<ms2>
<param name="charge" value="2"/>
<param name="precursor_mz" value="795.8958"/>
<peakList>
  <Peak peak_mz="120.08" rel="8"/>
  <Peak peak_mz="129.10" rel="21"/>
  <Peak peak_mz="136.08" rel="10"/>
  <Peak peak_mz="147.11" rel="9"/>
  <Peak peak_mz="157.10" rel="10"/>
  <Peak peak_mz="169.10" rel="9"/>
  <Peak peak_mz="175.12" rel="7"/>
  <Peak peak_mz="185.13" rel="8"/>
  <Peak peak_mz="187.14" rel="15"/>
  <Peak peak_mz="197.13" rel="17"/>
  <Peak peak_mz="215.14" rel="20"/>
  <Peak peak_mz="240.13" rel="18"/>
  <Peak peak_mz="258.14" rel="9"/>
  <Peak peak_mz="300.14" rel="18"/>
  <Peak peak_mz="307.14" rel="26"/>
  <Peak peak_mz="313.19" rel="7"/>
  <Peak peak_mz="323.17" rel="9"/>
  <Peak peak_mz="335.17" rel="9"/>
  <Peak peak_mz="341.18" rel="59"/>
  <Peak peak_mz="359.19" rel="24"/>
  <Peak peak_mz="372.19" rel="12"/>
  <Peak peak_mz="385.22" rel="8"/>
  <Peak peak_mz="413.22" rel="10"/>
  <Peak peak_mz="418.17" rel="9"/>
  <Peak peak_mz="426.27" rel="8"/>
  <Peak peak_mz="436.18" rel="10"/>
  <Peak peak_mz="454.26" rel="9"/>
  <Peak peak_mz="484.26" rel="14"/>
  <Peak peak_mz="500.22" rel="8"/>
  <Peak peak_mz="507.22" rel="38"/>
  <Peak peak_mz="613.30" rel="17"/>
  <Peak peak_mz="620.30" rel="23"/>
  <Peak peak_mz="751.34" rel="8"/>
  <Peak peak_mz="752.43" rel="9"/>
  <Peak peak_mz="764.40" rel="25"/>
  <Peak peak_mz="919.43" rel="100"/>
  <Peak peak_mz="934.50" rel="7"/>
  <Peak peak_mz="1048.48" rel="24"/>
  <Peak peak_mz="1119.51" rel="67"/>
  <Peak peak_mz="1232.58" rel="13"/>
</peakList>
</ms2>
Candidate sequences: {"GSLTIAEPAMIAEC[+57.0215]K": 0.99}
Modifications: carbamidomethylation on C14; Molecular formula: C67H115N17O23S2; Theoretical neutral mass: 1589.7793 Da; Precursor error: -1.4 ppm; Intensity explained: 80%; Bonds covered: 11 of 14; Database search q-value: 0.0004; Source protein: Platelet-derived growth factor subunit B (PDGFB, P01127); Protein positions: 84-98; Taxon: Homo sapiens; Peptide ends: one end was not made by the enzyme
Assigned peaks: 129.10 y1-H2O+ | 147.11 y1+ | 169.10 internal PA | 185.13 internal IA | 187.14 internal LT-CO | 197.13 internal LT-H2O | 215.14 internal LT | 240.13 b3-H2O+ | 258.14 b3+ | 300.14 internal PAM | 307.14 y2+ | 341.18 b4-H2O+ | 359.19 b4+ | 413.22 internal PAMI | 418.17 y3-H2O+ | 436.18 y3+ | 454.26 b5-H2O+ | 484.26 internal PAMIA | 507.22 y4+ | 613.30 internal PAMIAE | 620.30 y5+ | 751.34 y6+ | 919.43 y8+ | 1048.48 y9+ | 1119.51 y10+

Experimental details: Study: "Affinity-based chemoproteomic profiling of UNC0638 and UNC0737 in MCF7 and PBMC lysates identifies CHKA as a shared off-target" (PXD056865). The analysed material came from Homo sapiens. Sample conditions: strain: peripheral blood mononuclear cells; material: whole cell lysate; extract: affinity pull-down on immobilised UNC0965 (biotinylated UNC0638). Cleavage enzyme: trypsin. Instrument | Q Exactive. The software merged each recognised isotope cluster into one peak at charge 1.